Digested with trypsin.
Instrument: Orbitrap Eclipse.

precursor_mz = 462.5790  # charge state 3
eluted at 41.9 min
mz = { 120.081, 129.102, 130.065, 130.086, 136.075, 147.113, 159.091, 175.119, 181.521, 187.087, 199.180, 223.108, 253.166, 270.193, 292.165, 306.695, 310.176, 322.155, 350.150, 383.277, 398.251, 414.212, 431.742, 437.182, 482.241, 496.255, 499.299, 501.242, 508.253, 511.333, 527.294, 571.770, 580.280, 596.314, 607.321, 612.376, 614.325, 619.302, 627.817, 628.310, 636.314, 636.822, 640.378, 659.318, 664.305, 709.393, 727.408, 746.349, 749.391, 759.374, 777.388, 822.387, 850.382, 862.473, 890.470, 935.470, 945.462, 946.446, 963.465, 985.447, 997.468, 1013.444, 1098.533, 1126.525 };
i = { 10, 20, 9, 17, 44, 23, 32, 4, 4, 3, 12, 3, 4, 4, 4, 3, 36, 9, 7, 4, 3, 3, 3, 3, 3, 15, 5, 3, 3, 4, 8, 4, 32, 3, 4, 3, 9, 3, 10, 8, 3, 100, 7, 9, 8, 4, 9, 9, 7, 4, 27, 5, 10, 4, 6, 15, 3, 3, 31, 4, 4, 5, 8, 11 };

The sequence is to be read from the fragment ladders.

Precursor neutral mass is 1384.715 Da (m/z 462.5790, charge state 3+).

The y-ion series, read from the C-terminus, with a start of 19.018 (water plus a proton):
y1 147.113: +128.095 = K
y2 310.176: +163.063 = Y
y3 496.255: +186.079 = W
y4 659.318: +163.063 = Y
y5 746.349: +87.031 = S
MH+ - last y ion: 639.37 = a gap that this step does not resolve

Here is the b series, read from the N-terminus and starting from a proton (1.007):
b(n) 383.277: +382.270 = a gap that this step does not resolve
b(n) 511.333: +128.056 = Q
b(n) 640.378: +129.045 = E
b(n) 727.408: +87.030 = S
b(n) 890.470: +163.062 = Y
What is left from the last b ion to MH+ less water: 477.24 = a gap that this step does not resolve

From these steps alone: [382.270]QESYWYK.

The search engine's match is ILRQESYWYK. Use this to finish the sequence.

ILR accounts for the 382.270 gap (calc. 382.269).
Whole peptide: calculated 1384.714 Da, measured 1384.715.

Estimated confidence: confident, 99%
Peak assignments:
147.11	y1
310.18	y2
496.26	y3
659.32	y4
746.35	y5
580.28	y8(2+)
636.82	y9(2+)
383.28	b3
511.33	b4
640.38	b5
727.41	b6
890.47	b7
129.10	y1-H2O
130.09	y1-NH3
292.17	y2-H2O
985.45	y7-H2O
571.77	y8-NH3(2+)
627.82	y9-H2O(2+)
628.31	y9-NH3(2+)
709.39	b6-H2O
199.18	a2
862.47	a7
270.19	LR internal
322.16	YW-CO internal
350.15	YW internal
398.25	LRQ internal
414.21	RQE internal
437.18	SYW internal
501.24	RQES internal
527.29	LRQE internal
136.08	Y immonium
159.09	W immonium